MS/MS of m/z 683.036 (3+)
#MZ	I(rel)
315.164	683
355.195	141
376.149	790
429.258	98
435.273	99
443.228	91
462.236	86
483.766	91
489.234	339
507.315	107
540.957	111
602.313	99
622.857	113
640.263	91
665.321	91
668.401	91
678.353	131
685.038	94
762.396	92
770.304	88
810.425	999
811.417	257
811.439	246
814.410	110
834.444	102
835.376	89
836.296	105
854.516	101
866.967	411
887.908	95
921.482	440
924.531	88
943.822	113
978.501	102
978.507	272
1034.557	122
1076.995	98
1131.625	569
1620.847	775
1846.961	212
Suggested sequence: TVNLPDYIPLSMSAIEKR
Reliability: 0.90
Competing matches: n/a
PTMs: none | Elemental formula: C91H151N23O28S | Intensity explained: 54% | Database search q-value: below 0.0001 | From protein: Response regulator receiver protein (Fjoh_2083, A5FI58) | Location: 177-194 | Species: Flavobacterium johnsoniae
Fragment assignments: 834.444 = y7, 921.482 = y8, 1034.557 = y9, 1131.625 = y10, 622.857 = y11++, 810.425 = y14++, 866.967 = y15++, 1846.961 = y16, 315.164 = b3, 376.149 = int(PDY), 489.234 = int(LPDY)

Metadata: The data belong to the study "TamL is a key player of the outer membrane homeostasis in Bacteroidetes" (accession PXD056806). The sample material stems from Flavobacterium johnsoniae. The study asks what the TamA-like lipoprotein TamL does in the Bacteroidota Flavobacterium johnsoniae, using an IPTG-controlled TamL depletion strain. Cells were grown with IPTG (TamL expressed) or without it (TamL depleted), and outer membrane fractions and outer membrane vesicles were compared by label-free proteomics, with lipidomics and pull-downs as further analyses. The sample: medium: CYE medium. Protein digestion was performed with trypsin. The data come from timsTOF Pro.